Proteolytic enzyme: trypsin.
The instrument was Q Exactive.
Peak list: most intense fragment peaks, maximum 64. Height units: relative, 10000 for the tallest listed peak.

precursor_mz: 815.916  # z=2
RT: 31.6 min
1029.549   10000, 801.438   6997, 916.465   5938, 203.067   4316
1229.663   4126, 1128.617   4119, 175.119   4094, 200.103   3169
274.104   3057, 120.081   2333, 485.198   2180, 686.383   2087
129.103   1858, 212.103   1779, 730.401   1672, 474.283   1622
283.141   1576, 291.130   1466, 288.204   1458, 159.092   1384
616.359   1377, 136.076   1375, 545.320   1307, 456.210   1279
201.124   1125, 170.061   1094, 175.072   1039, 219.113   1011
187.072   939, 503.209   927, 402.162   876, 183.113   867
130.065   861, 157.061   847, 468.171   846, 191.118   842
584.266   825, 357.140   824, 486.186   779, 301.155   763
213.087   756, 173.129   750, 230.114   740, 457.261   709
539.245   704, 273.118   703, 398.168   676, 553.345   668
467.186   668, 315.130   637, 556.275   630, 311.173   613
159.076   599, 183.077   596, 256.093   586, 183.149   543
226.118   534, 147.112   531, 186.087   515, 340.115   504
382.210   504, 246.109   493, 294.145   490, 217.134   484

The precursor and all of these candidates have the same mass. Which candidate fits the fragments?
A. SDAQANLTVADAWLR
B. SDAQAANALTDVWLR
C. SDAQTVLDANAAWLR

C, sequence SDAQTVLDANAAWLR. Ion types: b and y; matched: 8 for A, 7 for B and 15 for C.

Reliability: very strong, 99%
Assigned peaks: 159.076 = internal DA-CO, 159.092 = imm W, 173.129 = internal TV-CO, 175.072 = a2+, 175.119 = y1+, 183.113 = internal TV-H2O, 186.087 = internal AN, 187.072 = internal DA, 200.103 = internal AQ, 201.124 = internal TV, 203.067 = b2+, 212.103 = internal QT-H2O, 230.114 = internal QT, 246.109 = a3+, 256.093 = b3-H2O+, 274.104 = b3+, 288.204 = y2+, 315.130 = internal DAQ, 402.162 = b4+, 457.261 = y3-NH3+, 474.283 = y3+, 485.198 = b5-H2O+, 486.186 = b5-NH3+, 503.209 = b5+, 545.320 = y4+, 584.266 = b6-H2O+, 616.359 = y5+, 730.401 = y6+, 801.438 = y7+, 916.465 = y8+, 1029.549 = y9+, 1128.617 = y10+, 1229.663 = y11+